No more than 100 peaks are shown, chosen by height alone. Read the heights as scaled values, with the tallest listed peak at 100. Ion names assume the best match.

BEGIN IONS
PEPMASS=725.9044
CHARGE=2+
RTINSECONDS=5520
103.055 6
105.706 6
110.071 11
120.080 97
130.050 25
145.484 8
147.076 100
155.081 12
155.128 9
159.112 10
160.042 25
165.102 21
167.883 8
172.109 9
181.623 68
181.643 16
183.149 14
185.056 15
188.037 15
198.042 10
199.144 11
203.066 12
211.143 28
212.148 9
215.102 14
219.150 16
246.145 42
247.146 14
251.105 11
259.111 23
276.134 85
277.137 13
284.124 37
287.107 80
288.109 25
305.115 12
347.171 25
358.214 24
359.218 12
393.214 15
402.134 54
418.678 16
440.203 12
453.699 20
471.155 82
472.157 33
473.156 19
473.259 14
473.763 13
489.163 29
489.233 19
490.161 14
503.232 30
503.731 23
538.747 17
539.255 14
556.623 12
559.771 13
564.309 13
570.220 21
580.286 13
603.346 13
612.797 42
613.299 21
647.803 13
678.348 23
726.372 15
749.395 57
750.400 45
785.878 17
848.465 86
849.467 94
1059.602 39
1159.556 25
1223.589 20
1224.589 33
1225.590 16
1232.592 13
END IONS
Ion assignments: 147.076 -> y1 | 246.145 -> y2 | 393.214 -> y3 | 603.346 -> y5 | 199.144 -> b2 | 564.309 -> b5 | 678.348 -> b6 | 749.395 -> b7 | 848.465 -> b8 | 473.259 -> b9^2 | 130.050 -> y1-17 | 358.214 -> int PIF | 110.071 -> Imm-H | 120.080 -> Imm-F | 247.146 -> y2 M+1 | 359.218 -> int PIF M+1 | 473.763 -> b9^2 M+1 | 750.400 -> b7 M+1
Candidate: VVIDHNAVPIFVQ
Conf.: near certain, 99%
Alternative assignments: none in contention
Calculated mass: 1449.7980 Da | Mass error: -2.6 ppm | Matched intensity: 30% | Bonds covered: 9 of 12 | Protein match: Importin subunit alpha-1 (IMPA1, Q96321) | Measured neutral mass: 1449.794 Da | Cleavage: one end was not made by the enzyme | Order not fixed by the main ion series: I3-H5

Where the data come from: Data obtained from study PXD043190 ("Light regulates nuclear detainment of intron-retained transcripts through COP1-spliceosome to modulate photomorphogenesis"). The origin of the sample is Arabidopsis thaliana. Conditions of this sample: genotype: DCS1 overexpression (YFP tag); treatment: immunoprecipitation bait DCS1 (YFP tag). Proteolytic enzyme: trypsin. The fragmentation method was HCD, and the measurements were made on Orbitrap Fusion.